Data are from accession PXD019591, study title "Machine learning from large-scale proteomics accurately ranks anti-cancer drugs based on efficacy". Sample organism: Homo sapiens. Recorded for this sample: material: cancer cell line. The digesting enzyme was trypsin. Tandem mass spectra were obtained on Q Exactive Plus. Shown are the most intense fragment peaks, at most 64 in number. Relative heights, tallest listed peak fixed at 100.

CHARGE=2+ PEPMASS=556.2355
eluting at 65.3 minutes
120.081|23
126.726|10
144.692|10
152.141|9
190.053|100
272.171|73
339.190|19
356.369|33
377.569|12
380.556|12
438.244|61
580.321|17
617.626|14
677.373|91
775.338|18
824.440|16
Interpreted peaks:
120.081,immonium F
190.053,b1
272.171,y2
339.190,y7-H3PO4^2+
438.244,y4-H3PO4
580.321,y6-H3PO4
677.373,y7-H3PO4
775.338,y7
824.440,y8-H3PO4
Shortlist: {"(ac)-M(ox)FPAAPS(ph)PR": "high"}
Chemical formula: C46H71N12O16PS; Monoisotopic mass: 1110.4569 Da; Precursor mass error: -0.4 ppm; Matched intensity: 81%; Cleavages seen: 3 of 8; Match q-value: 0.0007; Taxon: Homo sapiens; Order not fixed by the main ion series: P3-S7, P8-R9